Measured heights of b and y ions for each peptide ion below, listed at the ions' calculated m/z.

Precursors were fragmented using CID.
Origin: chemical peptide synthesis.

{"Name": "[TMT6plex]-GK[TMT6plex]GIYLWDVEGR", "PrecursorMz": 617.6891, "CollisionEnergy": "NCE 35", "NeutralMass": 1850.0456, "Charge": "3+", "peaks": [
  {"peak_mz": 696.408, "rel": 999, "annotation": "b8^2+"},
  {"peak_mz": 810.464, "rel": 400, "annotation": "b10^2+"},
  {"peak_mz": 460.251, "rel": 260, "annotation": "y4"},
  {"peak_mz": 545.855, "rel": 200, "annotation": "b6^2+"},
  {"peak_mz": 232.140, "rel": 140, "annotation": "y2"},
  {"peak_mz": 745.942, "rel": 140, "annotation": "b9^2+"},
  {"peak_mz": 489.313, "rel": 100, "annotation": "b5^2+"},
  {"peak_mz": 407.781, "rel": 90, "annotation": "b4^2+"},
  {"peak_mz": 638.895, "rel": 70, "annotation": "b7^2+"},
  {"peak_mz": 838.974, "rel": 70, "annotation": "b11^2+"},
  {"peak_mz": 761.358, "rel": 50, "annotation": "y6"},
  {"peak_mz": 575.278, "rel": 40, "annotation": "y5"},
  {"peak_mz": 874.442, "rel": 30, "annotation": "y7"},
  {"peak_mz": 1037.505, "rel": 30, "annotation": "y8"},
  {"peak_mz": 230.629, "rel": 20, "annotation": "y4^2+"},
  {"peak_mz": 351.239, "rel": 20, "annotation": "b3^2+"},
  {"peak_mz": 575.798, "rel": 20, "annotation": "y9^2+"},
  {"peak_mz": 322.728, "rel": 10, "annotation": "b2^2+"},
  {"peak_mz": 814.555, "rel": 10, "annotation": "b4"}
]}

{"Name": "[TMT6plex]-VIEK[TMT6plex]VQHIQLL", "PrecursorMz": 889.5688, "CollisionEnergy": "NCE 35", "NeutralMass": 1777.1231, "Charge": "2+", "peaks": [
  {"peak_mz": 767.479, "rel": 999, "annotation": "b9^2+"},
  {"peak_mz": 824.022, "rel": 839, "annotation": "b10^2+"},
  {"peak_mz": 646.908, "rel": 559, "annotation": "b7^2+"},
  {"peak_mz": 703.450, "rel": 470, "annotation": "b8^2+"},
  {"peak_mz": 1155.750, "rel": 100, "annotation": "b6"},
  {"peak_mz": 578.379, "rel": 60, "annotation": "b6^2+"},
  {"peak_mz": 1027.692, "rel": 60, "annotation": "b5"},
  {"peak_mz": 928.623, "rel": 50, "annotation": "b4"},
  {"peak_mz": 571.365, "rel": 40, "annotation": "b3"},
  {"peak_mz": 623.388, "rel": 40, "annotation": "y5"},
  {"peak_mz": 1207.772, "rel": 40, "annotation": "y8"},
  {"peak_mz": 514.349, "rel": 30, "annotation": "b5^2+"},
  {"peak_mz": 850.515, "rel": 30, "annotation": "y7"},
  {"peak_mz": 1405.893, "rel": 30, "annotation": "b8"},
  {"peak_mz": 1449.899, "rel": 30, "annotation": "y10"},
  {"peak_mz": 329.239, "rel": 20, "annotation": "b1"},
  {"peak_mz": 442.323, "rel": 20, "annotation": "b2"},
  {"peak_mz": 725.453, "rel": 20, "annotation": "y10^2+"},
  {"peak_mz": 751.446, "rel": 20, "annotation": "y6"},
  {"peak_mz": 1292.809, "rel": 20, "annotation": "b7"},
  {"peak_mz": 1336.815, "rel": 20, "annotation": "y9"}
]}

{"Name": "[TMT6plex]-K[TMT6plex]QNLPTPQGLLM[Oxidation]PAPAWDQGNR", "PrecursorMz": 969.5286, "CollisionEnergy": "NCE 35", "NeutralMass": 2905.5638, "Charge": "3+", "peaks": [
  {"peak_mz": 1111.528, "rel": 999, "annotation": "y10"},
  {"peak_mz": 825.011, "rel": 899, "annotation": "b11^2+"},
  {"peak_mz": 898.529, "rel": 679, "annotation": "b12^2+"},
  {"peak_mz": 768.469, "rel": 569, "annotation": "b10^2+"},
  {"peak_mz": 943.438, "rel": 450, "annotation": "y8"},
  {"peak_mz": 942.614, "rel": 430, "annotation": "b4"},
  {"peak_mz": 1140.714, "rel": 280, "annotation": "b6"},
  {"peak_mz": 1217.172, "rel": 240, "annotation": "b18^2+"},
  {"peak_mz": 1258.563, "rel": 240, "annotation": "y11"},
  {"peak_mz": 711.927, "rel": 230, "annotation": "b9^2+"},
  {"peak_mz": 934.460, "rel": 220, "annotation": "y17^2+"},
  {"peak_mz": 474.242, "rel": 150, "annotation": "y4"},
  {"peak_mz": 570.861, "rel": 150, "annotation": "b6^2+"},
  {"peak_mz": 683.416, "rel": 150, "annotation": "b8^2+"},
  {"peak_mz": 982.574, "rel": 150, "annotation": "b14^2+"},
  {"peak_mz": 471.810, "rel": 140, "annotation": "b4^2+"},
  {"peak_mz": 883.936, "rel": 140, "annotation": "y16^2+"},
  {"peak_mz": 1371.647, "rel": 110, "annotation": "y12"},
  {"peak_mz": 1366.733, "rel": 80, "annotation": "b21^2+"},
  {"peak_mz": 589.269, "rel": 60, "annotation": "y5"},
  {"peak_mz": 775.348, "rel": 60, "annotation": "y6"},
  {"peak_mz": 1066.619, "rel": 60, "annotation": "b16^2+"},
  {"peak_mz": 1365.825, "rel": 60, "annotation": "b8"},
  {"peak_mz": 1649.015, "rel": 60, "annotation": "b11"},
  {"peak_mz": 415.268, "rel": 50, "annotation": "b3^2+"},
  {"peak_mz": 556.268, "rel": 50, "annotation": "y10^2+"},
  {"peak_mz": 1014.475, "rel": 50, "annotation": "y9"},
  {"peak_mz": 1535.931, "rel": 50, "annotation": "b10"},
  {"peak_mz": 520.337, "rel": 40, "annotation": "b5^2+"},
  {"peak_mz": 629.785, "rel": 40, "annotation": "y11^2+"},
  {"peak_mz": 829.530, "rel": 40, "annotation": "b3"},
  {"peak_mz": 1160.579, "rel": 40, "annotation": "y21^2+"},
  {"peak_mz": 1237.767, "rel": 40, "annotation": "b7"},
  {"peak_mz": 1541.753, "rel": 40, "annotation": "y14"},
  {"peak_mz": 1766.864, "rel": 40, "annotation": "y16"},
  {"peak_mz": 587.428, "rel": 30, "annotation": "b1"},
  {"peak_mz": 715.487, "rel": 30, "annotation": "b2"},
  {"peak_mz": 846.385, "rel": 30, "annotation": "y7"},
  {"peak_mz": 947.055, "rel": 30, "annotation": "b13^2+"},
  {"peak_mz": 1039.666, "rel": 30, "annotation": "b5"},
  {"peak_mz": 1096.549, "rel": 30, "annotation": "y20^2+"},
  {"peak_mz": 1796.050, "rel": 30, "annotation": "b12"},
  {"peak_mz": 771.380, "rel": 20, "annotation": "y14^2+"},
  {"peak_mz": 1159.658, "rel": 20, "annotation": "b17^2+"},
  {"peak_mz": 1281.201, "rel": 20, "annotation": "b19^2+"},
  {"peak_mz": 1309.712, "rel": 20, "annotation": "b20^2+"},
  {"peak_mz": 1422.847, "rel": 20, "annotation": "b9"},
  {"peak_mz": 1964.965, "rel": 20, "annotation": "y18"},
  {"peak_mz": 742.869, "rel": 10, "annotation": "y13^2+"},
  {"peak_mz": 1031.100, "rel": 10, "annotation": "b15^2+"},
  {"peak_mz": 1484.731, "rel": 10, "annotation": "y13"}
]}

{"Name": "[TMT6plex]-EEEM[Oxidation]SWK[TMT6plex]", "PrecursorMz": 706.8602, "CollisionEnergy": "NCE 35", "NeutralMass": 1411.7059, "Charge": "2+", "peaks": [
  {"peak_mz": 617.298, "rel": 999, "annotation": "b3"},
  {"peak_mz": 488.255, "rel": 869, "annotation": "b2"},
  {"peak_mz": 359.213, "rel": 629, "annotation": "b1"},
  {"peak_mz": 376.276, "rel": 619, "annotation": "y1"},
  {"peak_mz": 649.387, "rel": 430, "annotation": "y3"},
  {"peak_mz": 796.422, "rel": 390, "annotation": "y4"},
  {"peak_mz": 562.355, "rel": 360, "annotation": "y2"},
  {"peak_mz": 925.465, "rel": 330, "annotation": "y5"},
  {"peak_mz": 851.365, "rel": 320, "annotation": "b5"},
  {"peak_mz": 1054.508, "rel": 270, "annotation": "y6"},
  {"peak_mz": 1037.445, "rel": 220, "annotation": "b6"},
  {"peak_mz": 764.333, "rel": 160, "annotation": "b4"},
  {"peak_mz": 527.757, "rel": 70, "annotation": "y6^2+"}
]}

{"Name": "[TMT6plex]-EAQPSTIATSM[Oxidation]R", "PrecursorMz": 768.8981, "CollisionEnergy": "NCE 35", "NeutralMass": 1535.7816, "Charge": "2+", "peaks": [
  {"peak_mz": 558.308, "rel": 999, "annotation": "b3"},
  {"peak_mz": 979.488, "rel": 729, "annotation": "y9"},
  {"peak_mz": 430.250, "rel": 270, "annotation": "b2"},
  {"peak_mz": 1178.583, "rel": 260, "annotation": "y11"},
  {"peak_mz": 359.213, "rel": 250, "annotation": "b1"},
  {"peak_mz": 956.525, "rel": 210, "annotation": "b7"},
  {"peak_mz": 1027.562, "rel": 190, "annotation": "b8"},
  {"peak_mz": 1107.546, "rel": 150, "annotation": "y10"},
  {"peak_mz": 1128.610, "rel": 120, "annotation": "b9"},
  {"peak_mz": 843.441, "rel": 80, "annotation": "b6"},
  {"peak_mz": 694.355, "rel": 60, "annotation": "y6"},
  {"peak_mz": 742.393, "rel": 60, "annotation": "b5"},
  {"peak_mz": 1362.677, "rel": 60, "annotation": "b11"},
  {"peak_mz": 581.271, "rel": 50, "annotation": "y5"},
  {"peak_mz": 1215.642, "rel": 40, "annotation": "b10"},
  {"peak_mz": 795.403, "rel": 30, "annotation": "y7"},
  {"peak_mz": 882.435, "rel": 30, "annotation": "y8"},
  {"peak_mz": 510.234, "rel": 20, "annotation": "y4"},
  {"peak_mz": 655.361, "rel": 20, "annotation": "b4"},
  {"peak_mz": 409.186, "rel": 10, "annotation": "y3"}
]}

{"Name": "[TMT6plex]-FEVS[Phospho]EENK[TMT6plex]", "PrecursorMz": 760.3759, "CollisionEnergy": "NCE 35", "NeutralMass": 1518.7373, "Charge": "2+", "peaks": [
  {"peak_mz": 376.276, "rel": 999, "annotation": "y1"},
  {"peak_mz": 748.404, "rel": 779, "annotation": "y4"},
  {"peak_mz": 506.281, "rel": 739, "annotation": "b2"},
  {"peak_mz": 619.361, "rel": 589, "annotation": "y3"},
  {"peak_mz": 605.350, "rel": 559, "annotation": "b3"},
  {"peak_mz": 490.319, "rel": 490, "annotation": "y2"},
  {"peak_mz": 572.260, "rel": 350, "annotation": "y7^2+"},
  {"peak_mz": 1144.476, "rel": 310, "annotation": "b7"},
  {"peak_mz": 1030.433, "rel": 290, "annotation": "b6"},
  {"peak_mz": 377.239, "rel": 270, "annotation": "b1"},
  {"peak_mz": 915.402, "rel": 250, "annotation": "y5"},
  {"peak_mz": 1014.471, "rel": 210, "annotation": "y6"},
  {"peak_mz": 507.739, "rel": 170, "annotation": "y6^2+"},
  {"peak_mz": 1143.513, "rel": 130, "annotation": "y7"},
  {"peak_mz": 458.205, "rel": 100, "annotation": "y5^2+"},
  {"peak_mz": 901.391, "rel": 100, "annotation": "b5"},
  {"peak_mz": 374.706, "rel": 50, "annotation": "y4^2+"},
  {"peak_mz": 772.348, "rel": 50, "annotation": "b4"}
]}

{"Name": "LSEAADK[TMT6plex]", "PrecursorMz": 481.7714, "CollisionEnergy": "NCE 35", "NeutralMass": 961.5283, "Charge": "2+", "peaks": [
  {"peak_mz": 491.303, "rel": 999, "annotation": "y2"},
  {"peak_mz": 472.240, "rel": 859, "annotation": "b5"},
  {"peak_mz": 562.340, "rel": 799, "annotation": "y3"},
  {"peak_mz": 376.276, "rel": 519, "annotation": "y1"},
  {"peak_mz": 633.377, "rel": 370, "annotation": "y4"},
  {"peak_mz": 401.203, "rel": 350, "annotation": "b4"},
  {"peak_mz": 381.713, "rel": 300, "annotation": "y5^2+"},
  {"peak_mz": 425.229, "rel": 190, "annotation": "y6^2+"},
  {"peak_mz": 587.267, "rel": 180, "annotation": "b6"},
  {"peak_mz": 201.123, "rel": 150, "annotation": "b2"},
  {"peak_mz": 330.166, "rel": 90, "annotation": "b3"},
  {"peak_mz": 762.419, "rel": 90, "annotation": "y5"},
  {"peak_mz": 849.452, "rel": 30, "annotation": "y6"},
  {"peak_mz": 317.192, "rel": 10, "annotation": "y4^2+"}
]}

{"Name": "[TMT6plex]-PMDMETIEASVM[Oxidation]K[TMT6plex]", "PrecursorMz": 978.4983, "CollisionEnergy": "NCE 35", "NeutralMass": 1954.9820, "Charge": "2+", "peaks": [
  {"peak_mz": 573.290, "rel": 999, "annotation": "b3"},
  {"peak_mz": 1383.706, "rel": 430, "annotation": "y10"},
  {"peak_mz": 833.373, "rel": 250, "annotation": "b5"},
  {"peak_mz": 1176.548, "rel": 230, "annotation": "b8"},
  {"peak_mz": 1047.505, "rel": 220, "annotation": "b7"},
  {"peak_mz": 376.276, "rel": 200, "annotation": "y1"},
  {"peak_mz": 934.421, "rel": 190, "annotation": "b6"},
  {"peak_mz": 780.449, "rel": 170, "annotation": "y5"},
  {"peak_mz": 909.491, "rel": 160, "annotation": "y6"},
  {"peak_mz": 1123.623, "rel": 150, "annotation": "y8"},
  {"peak_mz": 1247.585, "rel": 140, "annotation": "b9"},
  {"peak_mz": 709.412, "rel": 120, "annotation": "y4"},
  {"peak_mz": 458.263, "rel": 90, "annotation": "b2"},
  {"peak_mz": 523.311, "rel": 80, "annotation": "y2"},
  {"peak_mz": 704.331, "rel": 80, "annotation": "b4"},
  {"peak_mz": 1022.575, "rel": 70, "annotation": "y7"},
  {"peak_mz": 1252.666, "rel": 70, "annotation": "y9"},
  {"peak_mz": 1334.617, "rel": 70, "annotation": "b10"},
  {"peak_mz": 622.380, "rel": 50, "annotation": "y3"},
  {"peak_mz": 626.836, "rel": 50, "annotation": "y9^2+"},
  {"peak_mz": 1580.721, "rel": 50, "annotation": "b12"},
  {"peak_mz": 1498.733, "rel": 40, "annotation": "y11"},
  {"peak_mz": 749.870, "rel": 30, "annotation": "y11^2+"},
  {"peak_mz": 815.390, "rel": 30, "annotation": "y12^2+"},
  {"peak_mz": 1433.685, "rel": 30, "annotation": "b11"},
  {"peak_mz": 692.357, "rel": 10, "annotation": "y10^2+"}
]}

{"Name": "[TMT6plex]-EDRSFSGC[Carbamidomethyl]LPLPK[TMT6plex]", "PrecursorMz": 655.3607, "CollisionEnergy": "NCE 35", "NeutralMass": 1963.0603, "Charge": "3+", "peaks": [
  {"peak_mz": 473.328, "rel": 999, "annotation": "y2"},
  {"peak_mz": 641.308, "rel": 559, "annotation": "b9^2+"},
  {"peak_mz": 746.377, "rel": 509, "annotation": "b11^2+"},
  {"peak_mz": 683.465, "rel": 480, "annotation": "y4"},
  {"peak_mz": 584.766, "rel": 370, "annotation": "b8^2+"},
  {"peak_mz": 689.835, "rel": 290, "annotation": "b10^2+"},
  {"peak_mz": 474.240, "rel": 280, "annotation": "b2"},
  {"peak_mz": 624.355, "rel": 140, "annotation": "y9^2+"},
  {"peak_mz": 376.276, "rel": 120, "annotation": "y1"},
  {"peak_mz": 803.435, "rel": 80, "annotation": "y12^2+"},
  {"peak_mz": 1281.609, "rel": 80, "annotation": "b9"},
  {"peak_mz": 586.413, "rel": 70, "annotation": "y3"},
  {"peak_mz": 359.213, "rel": 40, "annotation": "b1"},
  {"peak_mz": 504.751, "rel": 40, "annotation": "b7^2+"},
  {"peak_mz": 796.549, "rel": 40, "annotation": "y5"},
  {"peak_mz": 1491.746, "rel": 40, "annotation": "b11"},
  {"peak_mz": 315.674, "rel": 30, "annotation": "b3^2+"},
  {"peak_mz": 342.236, "rel": 30, "annotation": "y4^2+"},
  {"peak_mz": 476.240, "rel": 30, "annotation": "b6^2+"},
  {"peak_mz": 667.871, "rel": 30, "annotation": "y10^2+"},
  {"peak_mz": 1008.495, "rel": 30, "annotation": "b7"},
  {"peak_mz": 1168.525, "rel": 20, "annotation": "b8"},
  {"peak_mz": 398.778, "rel": 10, "annotation": "y5^2+"},
  {"peak_mz": 550.820, "rel": 10, "annotation": "y8^2+"},
  {"peak_mz": 630.341, "rel": 10, "annotation": "b3"},
  {"peak_mz": 794.903, "rel": 10, "annotation": "b12^2+"},
  {"peak_mz": 1334.734, "rel": 10, "annotation": "y10"}
]}

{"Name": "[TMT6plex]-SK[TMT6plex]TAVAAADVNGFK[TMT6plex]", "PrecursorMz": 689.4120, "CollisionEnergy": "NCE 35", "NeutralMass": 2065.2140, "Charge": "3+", "peaks": [
  {"peak_mz": 637.379, "rel": 999, "annotation": "b9^2+"},
  {"peak_mz": 580.366, "rel": 487, "annotation": "y3"},
  {"peak_mz": 743.935, "rel": 230, "annotation": "b11^2+"},
  {"peak_mz": 508.829, "rel": 179, "annotation": "b6^2+"},
  {"peak_mz": 376.276, "rel": 154, "annotation": "y1"},
  {"peak_mz": 544.347, "rel": 154, "annotation": "b7^2+"},
  {"peak_mz": 674.460, "rel": 154, "annotation": "b2"},
  {"peak_mz": 473.310, "rel": 128, "annotation": "b5^2+"},
  {"peak_mz": 793.477, "rel": 102, "annotation": "y5"},
  {"peak_mz": 523.344, "rel": 77, "annotation": "y2"},
  {"peak_mz": 694.409, "rel": 77, "annotation": "y4"},
  {"peak_mz": 845.980, "rel": 77, "annotation": "b13^2+"},
  {"peak_mz": 646.364, "rel": 51, "annotation": "y11^2+"},
  {"peak_mz": 772.446, "rel": 51, "annotation": "b12^2+"},
  {"peak_mz": 846.545, "rel": 51, "annotation": "b4"},
  {"peak_mz": 908.504, "rel": 51, "annotation": "y6"},
  {"peak_mz": 945.613, "rel": 51, "annotation": "b5"},
  {"peak_mz": 423.776, "rel": 26, "annotation": "b4^2+"},
  {"peak_mz": 561.311, "rel": 26, "annotation": "y9^2+"},
  {"peak_mz": 610.845, "rel": 26, "annotation": "y10^2+"},
  {"peak_mz": 979.541, "rel": 26, "annotation": "y7"},
  {"peak_mz": 1220.684, "rel": 26, "annotation": "y10"}
]}

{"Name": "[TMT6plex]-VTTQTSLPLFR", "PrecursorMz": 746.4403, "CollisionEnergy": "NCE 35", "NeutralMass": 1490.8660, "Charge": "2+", "peaks": [
  {"peak_mz": 1163.642, "rel": 999, "annotation": "y10"},
  {"peak_mz": 960.556, "rel": 896, "annotation": "b7"},
  {"peak_mz": 532.324, "rel": 539, "annotation": "y4"},
  {"peak_mz": 329.239, "rel": 482, "annotation": "b1"},
  {"peak_mz": 961.547, "rel": 482, "annotation": "y8"},
  {"peak_mz": 847.472, "rel": 379, "annotation": "b6"},
  {"peak_mz": 1062.594, "rel": 344, "annotation": "y9"},
  {"peak_mz": 833.488, "rel": 333, "annotation": "y7"},
  {"peak_mz": 659.393, "rel": 264, "annotation": "b4"},
  {"peak_mz": 732.440, "rel": 241, "annotation": "y6"},
  {"peak_mz": 1317.762, "rel": 218, "annotation": "b10"},
  {"peak_mz": 430.286, "rel": 207, "annotation": "b2"},
  {"peak_mz": 531.334, "rel": 207, "annotation": "b3"},
  {"peak_mz": 645.408, "rel": 161, "annotation": "y5"},
  {"peak_mz": 760.440, "rel": 161, "annotation": "b5"},
  {"peak_mz": 1170.693, "rel": 161, "annotation": "b9"},
  {"peak_mz": 322.187, "rel": 57, "annotation": "y2"},
  {"peak_mz": 435.271, "rel": 23, "annotation": "y3"},
  {"peak_mz": 1057.609, "rel": 23, "annotation": "b8"},
  {"peak_mz": 323.208, "rel": 11, "annotation": "y5^2+"}
]}